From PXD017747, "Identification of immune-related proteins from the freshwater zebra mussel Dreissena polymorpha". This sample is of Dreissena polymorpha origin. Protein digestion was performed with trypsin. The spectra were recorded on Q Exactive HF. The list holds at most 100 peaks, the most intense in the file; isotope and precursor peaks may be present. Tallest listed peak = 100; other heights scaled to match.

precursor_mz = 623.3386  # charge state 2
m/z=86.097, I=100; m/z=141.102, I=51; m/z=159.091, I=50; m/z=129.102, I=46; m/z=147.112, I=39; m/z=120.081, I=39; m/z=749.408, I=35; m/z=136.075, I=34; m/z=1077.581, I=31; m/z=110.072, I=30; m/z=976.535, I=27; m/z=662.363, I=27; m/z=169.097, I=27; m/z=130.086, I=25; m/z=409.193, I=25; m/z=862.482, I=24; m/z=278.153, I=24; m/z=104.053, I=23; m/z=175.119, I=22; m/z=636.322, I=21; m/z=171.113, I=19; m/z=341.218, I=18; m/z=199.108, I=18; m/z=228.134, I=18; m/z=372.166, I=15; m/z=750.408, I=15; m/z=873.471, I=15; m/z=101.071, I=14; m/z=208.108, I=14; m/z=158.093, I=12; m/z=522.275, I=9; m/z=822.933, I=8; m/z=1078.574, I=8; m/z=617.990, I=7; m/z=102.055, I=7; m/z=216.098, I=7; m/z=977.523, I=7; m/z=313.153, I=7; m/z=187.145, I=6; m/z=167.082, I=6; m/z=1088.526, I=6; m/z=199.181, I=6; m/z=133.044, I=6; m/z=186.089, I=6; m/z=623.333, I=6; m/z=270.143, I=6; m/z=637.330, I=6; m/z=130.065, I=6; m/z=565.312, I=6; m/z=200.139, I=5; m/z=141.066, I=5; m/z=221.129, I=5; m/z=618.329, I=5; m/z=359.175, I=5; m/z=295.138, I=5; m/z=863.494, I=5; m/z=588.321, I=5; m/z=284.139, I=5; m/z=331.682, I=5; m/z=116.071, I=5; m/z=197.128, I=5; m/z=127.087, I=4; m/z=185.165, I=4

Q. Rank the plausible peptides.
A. APTNLLNIMMK
Est. probability: 0.99

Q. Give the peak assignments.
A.
ion	m/z
y1	147.112
y2	278.153
y3	409.193
y4	522.275
y5	636.322
y6	749.408
y7	862.482
y8	976.535
y9	1077.581
b2	169.097
b3	270.143
y1-H2O	129.102
y1-NH3	130.086
a2	141.102
int PT-CO	171.113
int PT	199.108
int NL-CO	200.139
int TN	216.098
int NL	228.134
int PTN-H2O	295.138
int PTN	313.153
int NLL	341.218
int NIM	359.175
Imm-L/I	86.097
Imm-M	104.053
y5 isotope	637.330
y6 isotope	750.408